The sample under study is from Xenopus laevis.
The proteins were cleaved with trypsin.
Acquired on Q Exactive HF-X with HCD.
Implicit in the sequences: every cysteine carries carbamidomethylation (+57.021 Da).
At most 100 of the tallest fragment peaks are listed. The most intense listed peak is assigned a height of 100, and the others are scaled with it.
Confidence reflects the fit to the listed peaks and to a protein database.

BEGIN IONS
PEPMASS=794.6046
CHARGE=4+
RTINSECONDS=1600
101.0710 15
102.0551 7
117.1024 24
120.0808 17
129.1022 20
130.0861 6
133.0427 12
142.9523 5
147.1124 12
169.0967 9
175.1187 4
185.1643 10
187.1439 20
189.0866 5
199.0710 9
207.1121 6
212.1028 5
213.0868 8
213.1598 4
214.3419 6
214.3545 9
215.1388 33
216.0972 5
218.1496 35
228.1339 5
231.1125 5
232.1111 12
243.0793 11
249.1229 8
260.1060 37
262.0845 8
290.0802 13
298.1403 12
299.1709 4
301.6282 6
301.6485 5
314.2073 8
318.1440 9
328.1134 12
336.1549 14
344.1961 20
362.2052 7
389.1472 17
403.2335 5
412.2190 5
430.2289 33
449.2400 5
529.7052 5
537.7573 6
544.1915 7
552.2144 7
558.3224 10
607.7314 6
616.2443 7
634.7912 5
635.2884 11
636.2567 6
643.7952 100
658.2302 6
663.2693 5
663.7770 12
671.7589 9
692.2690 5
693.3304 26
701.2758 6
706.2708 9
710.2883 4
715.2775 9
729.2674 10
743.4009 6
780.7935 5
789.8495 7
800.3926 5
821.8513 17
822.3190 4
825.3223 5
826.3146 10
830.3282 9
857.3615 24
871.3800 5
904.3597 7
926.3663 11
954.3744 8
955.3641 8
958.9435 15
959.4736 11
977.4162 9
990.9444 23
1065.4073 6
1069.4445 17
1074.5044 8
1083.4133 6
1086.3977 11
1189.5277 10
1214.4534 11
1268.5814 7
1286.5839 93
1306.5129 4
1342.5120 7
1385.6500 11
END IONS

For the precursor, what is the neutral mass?
Neutral mass: 3174.389 Da; formula: (m/z − 1.00728) × 4.

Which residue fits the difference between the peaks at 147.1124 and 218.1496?
gap=71.0372; residue=alanine (A); residue mass=71.0371

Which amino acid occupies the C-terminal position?
It is lysine (K).

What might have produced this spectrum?
VCEPSHDTCQQSFTIVPDDSENAKPDAK, 0.99

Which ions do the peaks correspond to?
643.7952  y12++
1286.5839  y12
260.1060  b2
218.1496  y2
430.2289  y4
215.1388  internal TI
693.3304  y13++
187.1439  internal TI-CO
129.1022  y1-H2O
344.1961  internal FTI-H2O
120.0808  immonium F
389.1472  b3
101.0710  immonium Q
336.1549  internal SFT
290.0802  internal CE
232.1111  a2
133.0427  immonium C(cam)
328.1134  internal PDD
147.1124  y1
1086.3977  b9
926.3663  b8
1214.4534  b10
959.4736  y9
635.2884  y12-NH3++
1385.6500  y13
1189.5277  y11
558.3224  y5
185.1643  internal IV-CO
706.2708  b12-H2O++
830.3282  b14-H2O++
715.2775  b12++
671.7589  b11++
318.1440  internal SFT-H2O
213.0868  internal PD
249.1229  internal FT
1074.5044  y10
314.2073  internal TIV
262.0845  internal TC
1268.5814  y12-H2O
544.1915  internal PDDSE
362.2052  internal FTI
102.0551  immonium E
1342.5120  b11
607.7314  b10++
130.0861  y1-NH3
537.7573  y10++
743.4009  y7
658.2302  internal PDDSEN
449.2400  internal SFTI
800.3926  y15++
634.7912  y12-H2O++
825.3223  b7
231.1125  internal FT-H2O
412.2190  y4-H2O
216.0972  internal QS
213.1598  internal IV
710.2883  b6

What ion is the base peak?
The ion y12++ gives the peak at m/z 643.7952; it corresponds to the last 12 residues (PDDSENAKPDAK), charge 2+.

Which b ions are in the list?
b2, b3, b6, b7, b8, b9, b10, b11 and b12.